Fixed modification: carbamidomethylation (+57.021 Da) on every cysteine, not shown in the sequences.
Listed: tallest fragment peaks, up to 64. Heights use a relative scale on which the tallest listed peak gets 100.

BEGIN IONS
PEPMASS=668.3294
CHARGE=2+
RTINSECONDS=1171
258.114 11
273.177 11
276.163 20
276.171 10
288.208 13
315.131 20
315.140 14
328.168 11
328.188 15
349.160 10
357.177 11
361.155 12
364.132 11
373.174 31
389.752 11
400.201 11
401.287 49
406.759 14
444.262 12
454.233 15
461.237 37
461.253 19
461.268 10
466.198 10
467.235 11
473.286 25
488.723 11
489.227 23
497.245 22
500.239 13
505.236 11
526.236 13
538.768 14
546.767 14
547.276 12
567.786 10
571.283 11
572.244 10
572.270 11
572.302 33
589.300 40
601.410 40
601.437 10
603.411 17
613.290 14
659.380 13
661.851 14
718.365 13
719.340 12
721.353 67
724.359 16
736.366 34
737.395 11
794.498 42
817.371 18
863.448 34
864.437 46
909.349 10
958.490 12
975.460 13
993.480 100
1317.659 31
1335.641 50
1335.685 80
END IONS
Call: VGSVEQFQGQEK (very high, 99%)
Modified residues: none
Chemical formula: C57H90N16O21
Precursor error: -1.8 ppm
Intensity explained: 33%
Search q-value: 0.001
Neutral mass: 1334.644 Da
Annotation: 276.163 y2; 315.131 int GQE; 373.174 int GSVE; 454.233 b5-18; 461.237 y4; 488.723 y8-17(2+); 497.245 y8(2+); 546.767 y9(2+); 571.283 y5-18; 572.270 y5-17; 589.300 y5; 718.365 y6-18; 719.340 y6-17; 736.366 y6; 864.437 y7; 975.460 y8-18; 993.480 y8

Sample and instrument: The biological material was derived from Arabidopsis thaliana. Sample details: material: seedlings; time: 10 days; extract: anti-GFP immunoprecipitation. Proteolysis: trypsin. Acquisition: CID on timsTOF Pro.